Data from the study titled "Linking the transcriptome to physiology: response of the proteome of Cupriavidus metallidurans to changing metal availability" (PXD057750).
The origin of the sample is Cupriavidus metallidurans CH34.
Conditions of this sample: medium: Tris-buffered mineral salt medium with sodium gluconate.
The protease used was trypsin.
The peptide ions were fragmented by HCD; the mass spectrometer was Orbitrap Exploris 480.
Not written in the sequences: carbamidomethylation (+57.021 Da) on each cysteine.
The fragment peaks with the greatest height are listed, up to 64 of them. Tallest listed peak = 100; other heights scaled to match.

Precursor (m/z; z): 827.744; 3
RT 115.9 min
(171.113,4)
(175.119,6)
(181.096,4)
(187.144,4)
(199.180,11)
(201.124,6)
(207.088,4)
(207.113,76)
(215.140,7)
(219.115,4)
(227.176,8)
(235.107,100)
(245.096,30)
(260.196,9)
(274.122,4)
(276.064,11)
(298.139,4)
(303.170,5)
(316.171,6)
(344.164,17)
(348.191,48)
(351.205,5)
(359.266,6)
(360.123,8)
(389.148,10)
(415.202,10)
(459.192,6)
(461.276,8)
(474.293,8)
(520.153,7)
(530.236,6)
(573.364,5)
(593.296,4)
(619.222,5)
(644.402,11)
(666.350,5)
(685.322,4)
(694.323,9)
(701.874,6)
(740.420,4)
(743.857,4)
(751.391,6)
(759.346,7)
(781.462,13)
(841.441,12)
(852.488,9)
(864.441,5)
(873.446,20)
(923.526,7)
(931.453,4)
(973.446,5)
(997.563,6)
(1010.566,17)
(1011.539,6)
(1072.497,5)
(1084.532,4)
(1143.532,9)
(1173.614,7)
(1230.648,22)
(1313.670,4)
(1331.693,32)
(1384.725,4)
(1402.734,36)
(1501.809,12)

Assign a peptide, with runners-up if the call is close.
- SFILCDPM[Oxidation]VATGYSAAHAVDVLK - 0.99

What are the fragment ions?
* 235.107 = b2
* 207.113 = a2
* 348.191 = b3
* 1402.734 = y14
* 1331.693 = y13
* 245.096 = internal-PM[Oxidation]
* 1230.648 = y12
* 873.446 = y17²⁺
* 1010.566 = y10
* 344.164 = internal-PM[Oxidation]V
* 781.462 = y7
* 1501.809 = y15
* 644.402 = y6
* 199.180 = internal-IL-CO
* 276.064 = internal-CD
* 415.202 = internal-PM[Oxidation]VA
* 389.148 = internal-LCD
* 260.196 = y2
* 852.488 = y8
* 360.123 = internal-DPM[Oxidation]
* 461.276 = b4
* 227.176 = internal-IL
* 474.293 = y4
* 520.153 = internal-CDPM[Oxidation]
* 1173.614 = y11
* 923.526 = y9
* 359.266 = y3
* 459.192 = internal-DPM[Oxidation]V
* 751.391 = y15²⁺
* 701.874 = y14²⁺
* 573.364 = y5
* 666.350 = y13²⁺
* 864.441 = y17-H2O²⁺
* 1384.725 = y14-H2O
* 1313.670 = y13-H2O
* 171.113 = internal-VA
* 274.122 = internal-LC